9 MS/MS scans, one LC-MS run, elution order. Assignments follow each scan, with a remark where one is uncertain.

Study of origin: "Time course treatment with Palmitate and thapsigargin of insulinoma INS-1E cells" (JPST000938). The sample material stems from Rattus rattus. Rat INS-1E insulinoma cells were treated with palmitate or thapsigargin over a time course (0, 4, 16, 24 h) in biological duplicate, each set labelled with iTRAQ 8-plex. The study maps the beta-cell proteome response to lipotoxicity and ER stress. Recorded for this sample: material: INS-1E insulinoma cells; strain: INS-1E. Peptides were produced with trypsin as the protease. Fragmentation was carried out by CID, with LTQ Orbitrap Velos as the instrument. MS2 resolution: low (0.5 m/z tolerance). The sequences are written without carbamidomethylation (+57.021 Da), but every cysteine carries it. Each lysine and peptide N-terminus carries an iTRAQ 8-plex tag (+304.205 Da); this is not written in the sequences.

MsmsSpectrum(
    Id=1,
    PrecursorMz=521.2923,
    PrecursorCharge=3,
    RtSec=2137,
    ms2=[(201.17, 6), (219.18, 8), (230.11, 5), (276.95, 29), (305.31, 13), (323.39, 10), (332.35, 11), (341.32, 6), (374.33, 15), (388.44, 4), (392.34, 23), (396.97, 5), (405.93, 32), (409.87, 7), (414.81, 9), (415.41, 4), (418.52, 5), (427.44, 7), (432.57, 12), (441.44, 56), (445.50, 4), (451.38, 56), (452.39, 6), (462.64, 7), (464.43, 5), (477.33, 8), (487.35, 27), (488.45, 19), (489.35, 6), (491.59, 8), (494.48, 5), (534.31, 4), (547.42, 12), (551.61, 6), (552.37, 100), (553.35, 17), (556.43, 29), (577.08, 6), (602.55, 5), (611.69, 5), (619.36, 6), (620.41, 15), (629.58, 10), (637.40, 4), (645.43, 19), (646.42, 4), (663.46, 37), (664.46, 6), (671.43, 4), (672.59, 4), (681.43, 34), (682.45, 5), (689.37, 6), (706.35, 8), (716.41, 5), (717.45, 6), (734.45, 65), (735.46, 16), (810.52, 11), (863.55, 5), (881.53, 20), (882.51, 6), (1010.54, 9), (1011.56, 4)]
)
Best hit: SIN[+0.9840]NFETK (fair); alternatively SINN[+0.9840]FETK (speculative)
The doubt is over which residue is modified.
Peak identities under the best match: 451.38 (y1), 552.37 (y2), 276.95 (y2++), 681.43 (y3), 341.32 (y3++), 414.81 (y4++), 392.34 (b1), 620.41 (b3), 734.45 (b4), 881.53 (b5), 441.44 (b5++), 1010.54 (b6), 556.43 (b7++), 663.46 (y3-H2O), 810.52 (y4-H2O), 405.93 (y4-H2O++), 487.35 (b2-H2O), 716.41 (b4-H2O), 717.45 (b4-NH3), 863.55 (b5-H2O), 432.57 (b5-H2O++), 547.42 (b7-H2O++), 477.33 (a2), 452.39 (y1 M+1), 553.35 (y2 M+1), 682.45 (y3 M+1), 735.46 (b4 M+1), 882.51 (b5 M+1), 1011.56 (b6 M+1)

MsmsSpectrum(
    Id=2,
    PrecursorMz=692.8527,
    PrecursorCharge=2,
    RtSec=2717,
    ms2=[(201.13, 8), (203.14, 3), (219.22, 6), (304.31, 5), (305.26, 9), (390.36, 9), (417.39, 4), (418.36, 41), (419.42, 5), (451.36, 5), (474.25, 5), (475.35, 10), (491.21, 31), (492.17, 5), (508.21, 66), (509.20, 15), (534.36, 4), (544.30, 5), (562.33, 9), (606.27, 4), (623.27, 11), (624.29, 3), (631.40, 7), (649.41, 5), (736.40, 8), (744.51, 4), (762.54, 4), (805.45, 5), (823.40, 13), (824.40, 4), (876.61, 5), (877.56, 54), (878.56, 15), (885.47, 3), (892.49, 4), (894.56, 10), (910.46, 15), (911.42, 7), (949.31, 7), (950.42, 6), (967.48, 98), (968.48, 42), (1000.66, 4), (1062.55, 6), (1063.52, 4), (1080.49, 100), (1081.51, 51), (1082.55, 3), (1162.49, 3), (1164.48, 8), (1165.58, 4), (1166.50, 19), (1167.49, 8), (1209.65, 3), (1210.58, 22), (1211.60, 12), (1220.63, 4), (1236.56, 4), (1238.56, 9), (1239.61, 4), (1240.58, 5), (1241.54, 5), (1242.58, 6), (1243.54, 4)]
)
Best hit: LGSSLDW[+31.9898]DR (tentative)
Peak identities: 508.21 (y3), 623.27 (y4), 736.40 (y5), 823.40 (y6), 910.46 (y7), 967.48 (y8), 418.36 (b1), 475.35 (b2), 562.33 (b3), 649.41 (b4), 762.54 (b5), 877.56 (b6), 1210.58 (b8), 491.21 (y3-NH3), 606.27 (y4-NH3), 805.45 (y6-H2O), 892.49 (y7-H2O), 544.30 (b3-H2O), 631.40 (b4-H2O), 744.51 (b5-H2O), 390.36 (a1), 534.36 (a3), 419.42 (b1 M+1), 492.17 (y3-NH3 M+1), 509.20 (y3 M+1), 624.29 (y4 M+1), 824.40 (y6 M+1), 878.56 (b6 M+1), 911.42 (y7 M+1), 968.48 (y8 M+1), 1211.60 (b8 M+1)

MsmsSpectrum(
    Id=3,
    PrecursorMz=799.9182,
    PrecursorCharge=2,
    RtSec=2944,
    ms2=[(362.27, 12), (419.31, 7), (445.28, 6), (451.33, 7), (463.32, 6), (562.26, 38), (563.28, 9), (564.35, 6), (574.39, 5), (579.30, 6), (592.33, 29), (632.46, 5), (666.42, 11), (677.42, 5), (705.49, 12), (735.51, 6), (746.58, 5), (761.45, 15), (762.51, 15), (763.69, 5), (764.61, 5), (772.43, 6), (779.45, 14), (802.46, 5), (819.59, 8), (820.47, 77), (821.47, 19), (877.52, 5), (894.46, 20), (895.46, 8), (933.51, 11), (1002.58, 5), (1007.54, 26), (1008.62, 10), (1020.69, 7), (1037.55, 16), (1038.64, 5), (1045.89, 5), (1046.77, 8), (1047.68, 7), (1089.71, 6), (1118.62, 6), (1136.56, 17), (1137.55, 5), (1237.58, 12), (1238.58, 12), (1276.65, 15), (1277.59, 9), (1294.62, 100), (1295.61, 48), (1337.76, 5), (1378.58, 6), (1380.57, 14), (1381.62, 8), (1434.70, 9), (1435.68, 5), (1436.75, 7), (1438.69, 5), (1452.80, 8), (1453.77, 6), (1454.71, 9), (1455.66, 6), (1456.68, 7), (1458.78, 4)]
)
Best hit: GTELDLSW[+31.9898]VSR (good)
Modified residues: dioxidation on W8 | Molecular formula: C62[13C]7H111N18[15N]O24 | Stretches of unproven order: W8-V9, S10-R11
Peak identities: 579.30 (y4), 666.42 (y5), 779.45 (y6), 894.46 (y7), 1007.54 (y8), 1136.56 (y9), 1237.58 (y10), 362.27 (b1), 463.32 (b2), 592.33 (b3), 705.49 (b4), 820.47 (b5), 933.51 (b6), 1020.69 (b7), 1337.76 (b9), 562.26 (y4-NH3), 761.45 (y6-H2O), 877.52 (y7-NH3), 1118.62 (y9-H2O), 445.28 (b2-H2O), 574.39 (b3-H2O), 802.46 (b5-H2O), 1002.58 (b7-H2O), 677.42 (a4), 563.28 (y4-NH3 M+1), 821.47 (b5 M+1), 895.46 (y7 M+1), 1008.62 (y8 M+1), 1137.55 (y9 M+1)

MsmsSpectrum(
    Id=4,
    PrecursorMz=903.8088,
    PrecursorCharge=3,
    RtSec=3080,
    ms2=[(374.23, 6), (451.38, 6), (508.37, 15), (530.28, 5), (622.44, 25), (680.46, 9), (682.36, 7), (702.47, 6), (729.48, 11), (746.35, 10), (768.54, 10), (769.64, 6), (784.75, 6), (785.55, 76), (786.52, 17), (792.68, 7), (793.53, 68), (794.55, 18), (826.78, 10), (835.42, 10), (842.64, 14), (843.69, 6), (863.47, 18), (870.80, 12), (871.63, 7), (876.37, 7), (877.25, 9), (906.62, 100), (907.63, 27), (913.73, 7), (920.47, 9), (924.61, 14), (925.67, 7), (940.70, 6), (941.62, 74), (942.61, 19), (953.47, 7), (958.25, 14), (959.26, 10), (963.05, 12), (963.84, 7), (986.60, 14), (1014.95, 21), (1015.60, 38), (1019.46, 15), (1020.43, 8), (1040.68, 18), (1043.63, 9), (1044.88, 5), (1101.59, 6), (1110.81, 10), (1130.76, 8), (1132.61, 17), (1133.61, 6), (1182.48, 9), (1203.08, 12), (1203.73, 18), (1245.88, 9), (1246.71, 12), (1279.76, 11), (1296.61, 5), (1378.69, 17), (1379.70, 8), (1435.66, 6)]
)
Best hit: DM[+31.9898]IILPEMVGSM[+15.9949]VGVYNGK (fair); alternatively DMIILPEM[+31.9898]VGSM[+15.9949]VGVYNGK (speculative)
The doubt is over which residue is modified.
Peak identities under the best match: 451.38 (y1), 508.37 (y2), 622.44 (y3), 785.55 (y4), 941.62 (y6), 1040.68 (y7), 1279.76 (b8), 1378.69 (b9), 1435.66 (b10), 835.42 (b12++), 913.73 (b14++), 963.05 (b15++), 1101.59 (b17++), 768.54 (y4-NH3), 924.61 (y6-NH3), 769.64 (y4-NH3 M+1), 786.52 (y4 M+1), 925.67 (y6-NH3 M+1), 942.61 (y6 M+1), 1379.70 (b9 M+1)

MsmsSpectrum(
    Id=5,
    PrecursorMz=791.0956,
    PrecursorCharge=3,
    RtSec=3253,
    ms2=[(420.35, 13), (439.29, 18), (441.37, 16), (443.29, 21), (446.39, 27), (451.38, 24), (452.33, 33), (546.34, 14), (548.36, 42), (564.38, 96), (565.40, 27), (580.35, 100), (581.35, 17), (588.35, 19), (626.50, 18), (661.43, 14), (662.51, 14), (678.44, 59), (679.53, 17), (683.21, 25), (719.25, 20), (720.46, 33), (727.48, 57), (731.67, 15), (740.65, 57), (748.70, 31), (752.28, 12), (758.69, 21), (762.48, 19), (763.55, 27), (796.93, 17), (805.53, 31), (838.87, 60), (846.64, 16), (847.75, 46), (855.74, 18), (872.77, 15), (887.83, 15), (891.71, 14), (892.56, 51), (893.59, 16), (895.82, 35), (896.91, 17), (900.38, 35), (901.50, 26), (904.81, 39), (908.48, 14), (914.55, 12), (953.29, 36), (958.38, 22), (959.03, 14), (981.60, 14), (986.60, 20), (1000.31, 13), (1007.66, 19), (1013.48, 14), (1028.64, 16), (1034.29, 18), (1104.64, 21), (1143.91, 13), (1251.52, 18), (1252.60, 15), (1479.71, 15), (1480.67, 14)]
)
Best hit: FQPQSPDFLDITNP[+15.9949]K (fair)
Peak identities: 451.38 (y1), 564.38 (y2), 678.44 (y3), 1007.66 (y6), 452.33 (b1), 580.35 (b2), 805.53 (b4), 1104.64 (b7), 1251.52 (b8), 626.50 (b8++), 796.93 (b11++), 904.81 (b13++), 546.34 (y2-H2O), 661.43 (y3-NH3), 762.48 (y4-NH3), 731.67 (y10-H2O++ or b10-H2O++), 740.65 (y10++ or b10++), 847.75 (b12++ or y12++), 892.56 (y5 or b5), 1479.71 (b10 or y10), 565.40 (y2 M+1), 581.35 (b2 M+1), 679.53 (y3 M+1), 1252.60 (b8 M+1)

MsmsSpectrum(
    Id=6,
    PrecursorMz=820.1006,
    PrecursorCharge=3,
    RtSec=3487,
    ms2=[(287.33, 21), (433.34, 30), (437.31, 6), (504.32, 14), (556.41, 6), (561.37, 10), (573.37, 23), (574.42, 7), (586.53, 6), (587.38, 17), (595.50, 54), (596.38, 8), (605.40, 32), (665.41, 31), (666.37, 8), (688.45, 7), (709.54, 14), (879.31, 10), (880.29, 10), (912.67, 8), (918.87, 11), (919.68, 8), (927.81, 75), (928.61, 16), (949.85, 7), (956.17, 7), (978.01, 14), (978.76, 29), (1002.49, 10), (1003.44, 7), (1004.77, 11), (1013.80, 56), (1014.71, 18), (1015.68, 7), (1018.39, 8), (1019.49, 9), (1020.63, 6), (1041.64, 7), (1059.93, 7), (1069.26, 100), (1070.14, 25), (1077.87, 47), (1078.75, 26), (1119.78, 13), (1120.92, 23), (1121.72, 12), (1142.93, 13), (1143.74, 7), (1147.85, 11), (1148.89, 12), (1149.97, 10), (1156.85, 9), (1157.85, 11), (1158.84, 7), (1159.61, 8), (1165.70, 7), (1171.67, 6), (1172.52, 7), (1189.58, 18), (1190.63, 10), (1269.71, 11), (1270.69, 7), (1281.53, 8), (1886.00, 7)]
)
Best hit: QATPPIELDAVW[+15.9949]EDIRER (fair)
Peak identities: 573.37 (y4), 287.33 (y4++), 688.45 (y5), 1019.49 (y7), 1189.58 (y9), 595.50 (y9++), 709.54 (y11++), 879.31 (y14++), 927.81 (y15++), 978.01 (y16++), 1013.80 (y17++), 433.34 (b1), 504.32 (b2), 605.40 (b3), 912.67 (b6), 1041.64 (b7), 1269.71 (b9), 1886.00 (b14), 1077.87 (b16++), 1142.93 (b17++), 556.41 (y4-NH3), 1002.49 (y7-NH3), 1171.67 (y9-H2O), 1172.52 (y9-NH3), 1004.77 (y17-H2O++), 587.38 (b3-H2O), 1069.26 (b16-H2O++), 574.42 (y4 M+1), 1003.44 (y7-NH3 M+1), 1020.63 (y7 M+1), 1190.63 (y9 M+1), 1270.69 (b9 M+1)

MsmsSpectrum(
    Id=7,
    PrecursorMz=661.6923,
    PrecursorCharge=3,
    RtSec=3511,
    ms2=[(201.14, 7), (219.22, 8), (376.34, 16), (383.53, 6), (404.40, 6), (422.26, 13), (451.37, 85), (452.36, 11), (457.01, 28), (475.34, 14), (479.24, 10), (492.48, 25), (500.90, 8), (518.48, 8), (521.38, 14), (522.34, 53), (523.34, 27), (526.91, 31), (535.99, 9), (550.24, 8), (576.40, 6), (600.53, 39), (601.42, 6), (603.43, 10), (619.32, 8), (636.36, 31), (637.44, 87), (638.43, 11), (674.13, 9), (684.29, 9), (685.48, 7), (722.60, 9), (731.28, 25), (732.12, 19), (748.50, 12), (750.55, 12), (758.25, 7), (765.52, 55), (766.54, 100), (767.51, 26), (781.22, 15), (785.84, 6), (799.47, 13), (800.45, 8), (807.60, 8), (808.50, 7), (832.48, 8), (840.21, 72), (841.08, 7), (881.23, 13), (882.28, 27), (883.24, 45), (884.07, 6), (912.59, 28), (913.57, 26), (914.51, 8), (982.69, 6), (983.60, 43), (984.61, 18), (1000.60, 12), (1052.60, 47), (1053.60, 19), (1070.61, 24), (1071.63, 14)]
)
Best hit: AFIEFASFEDAK (firm)
Modified residues: only the fixed ones | Molecular formula: C79[13C]14H139N19[15N]2O26 | Stretches of unproven order: F2-I3
Peak identities: 451.37 (y1), 522.34 (y2), 637.44 (y3), 766.54 (y4), 913.57 (y5), 1000.60 (y6), 500.90 (y6++), 376.34 (b1), 636.36 (b3), 765.52 (b4), 912.59 (b5), 983.60 (b6), 1070.61 (b7), 535.99 (b7++), 674.13 (b9++), 1052.60 (b7-H2O), 526.91 (b7-H2O++), 600.53 (b8-H2O++), 722.60 (b10-H2O++ or y10-NH3++), 731.28 (b10++ or y10++), 748.50 (y4-H2O or b4-NH3), 452.36 (y1 M+1), 638.43 (y3 M+1), 767.51 (y4 M+1), 914.51 (y5 M+1), 984.61 (b6 M+1), 1053.60 (b7-H2O M+1)

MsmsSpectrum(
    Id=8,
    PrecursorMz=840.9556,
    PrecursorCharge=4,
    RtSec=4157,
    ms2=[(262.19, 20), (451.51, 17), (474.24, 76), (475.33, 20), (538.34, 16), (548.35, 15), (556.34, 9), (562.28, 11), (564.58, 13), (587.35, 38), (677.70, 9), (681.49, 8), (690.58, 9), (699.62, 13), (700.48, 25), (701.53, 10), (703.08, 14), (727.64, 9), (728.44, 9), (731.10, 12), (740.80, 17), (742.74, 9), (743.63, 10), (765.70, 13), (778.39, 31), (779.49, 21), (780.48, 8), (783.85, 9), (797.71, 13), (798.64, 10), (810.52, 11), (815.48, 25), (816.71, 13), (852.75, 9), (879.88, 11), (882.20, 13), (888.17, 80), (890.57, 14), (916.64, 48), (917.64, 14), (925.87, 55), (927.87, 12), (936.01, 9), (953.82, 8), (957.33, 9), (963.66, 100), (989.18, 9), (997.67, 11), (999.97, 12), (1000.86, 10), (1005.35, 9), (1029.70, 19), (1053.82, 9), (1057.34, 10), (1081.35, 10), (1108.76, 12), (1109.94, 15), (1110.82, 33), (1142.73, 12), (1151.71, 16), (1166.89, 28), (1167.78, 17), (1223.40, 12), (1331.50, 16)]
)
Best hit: QQCLM[+31.9898]ALDTFKELLITDLLPDSR (good)
Modified residues: dioxidation on M5 | Molecular formula: C133[13C]14H246N36[15N]2O46S2 | Stretches of unproven order: Q1-M5, A6-K11, P20-D21, S22-R23
Peak identities: 262.19 (y2), 474.24 (y4), 587.35 (y5), 700.48 (y6), 815.48 (y7), 916.64 (y8), 1029.70 (y9), 1142.73 (y10), 997.67 (b5), 989.18 (b11++), 1053.82 (b12++), 1166.89 (b14++), 1223.40 (b15++), 1331.50 (b17++), 475.33 (y4 M+1), 701.53 (y6 M+1), 917.64 (y8 M+1)

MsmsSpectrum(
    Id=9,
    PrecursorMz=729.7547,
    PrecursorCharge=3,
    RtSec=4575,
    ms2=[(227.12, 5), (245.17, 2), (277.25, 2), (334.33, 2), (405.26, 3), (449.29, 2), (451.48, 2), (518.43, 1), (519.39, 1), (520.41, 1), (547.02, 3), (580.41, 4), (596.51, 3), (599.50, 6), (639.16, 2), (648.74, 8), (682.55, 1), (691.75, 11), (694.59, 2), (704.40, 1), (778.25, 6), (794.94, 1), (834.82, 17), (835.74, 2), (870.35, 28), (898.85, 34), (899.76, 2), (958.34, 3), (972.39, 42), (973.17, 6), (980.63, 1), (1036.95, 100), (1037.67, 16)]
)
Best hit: LKEIVTN[+0.9840]FLAGFEP (good)
Modified residues: deamidation on N7 | Molecular formula: C89[13C]14H163N21[15N]2O28 | Stretches of unproven order: L1-I4, T6-F8
Peak identities: 547.02 (b4++), 596.51 (b5++), 778.25 (b8++), 834.82 (b9++), 870.35 (b10++), 898.85 (b11++), 972.39 (b12++), 1036.95 (b13++), 227.12 (y2-H2O)